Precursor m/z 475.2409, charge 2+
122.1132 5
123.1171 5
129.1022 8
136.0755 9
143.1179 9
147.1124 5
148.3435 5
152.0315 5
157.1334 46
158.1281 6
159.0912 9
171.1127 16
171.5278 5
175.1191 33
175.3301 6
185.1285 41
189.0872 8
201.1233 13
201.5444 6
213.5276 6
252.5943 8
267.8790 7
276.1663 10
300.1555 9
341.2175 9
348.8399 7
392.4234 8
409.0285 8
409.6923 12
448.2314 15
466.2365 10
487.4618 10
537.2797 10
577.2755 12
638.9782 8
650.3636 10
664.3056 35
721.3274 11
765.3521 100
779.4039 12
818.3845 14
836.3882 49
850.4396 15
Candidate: IATSESWR (confidence 0.99)
Calculated mass: 948.4665 Da | Precursor error: +0.8 ppm | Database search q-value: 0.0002 | Protein match: Single-stranded DNA-binding protein (THSYN_02390, A0A2K8U2W3) | Residues: 63-70 | Protein's organism: Candidatus Thiodictyon | Measured neutral mass: 948.467 Da | Stretches of unproven order: S6-W7
Peak assignments: 157.1334 a2, 159.0912 immonium W, 175.1191 y1, 185.1285 b2, 189.0872 internal TS, 409.6923 y7-H2O 2+, 448.2314 y3, 466.2365 precursor-H2O 2+, 577.2755 y4, 664.3056 y5, 765.3521 y6, 818.3845 y7-H2O, 836.3882 y7

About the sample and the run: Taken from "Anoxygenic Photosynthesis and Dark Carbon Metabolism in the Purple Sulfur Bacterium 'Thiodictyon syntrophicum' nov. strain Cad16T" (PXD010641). Source organism: Candidatus Thiodictyon syntrophicum str. Cad16. The sample: strain: Cad16T; genome: GCA_002813775.1; material: cells from in situ dialysis bag culture; medium: autotrophic Pfennig's medium II; setting: Lake Cadagno chemocline, in situ. The protein sample was treated with trypsin for digestion. How were the spectra acquired? On Q Exactive, using HCD.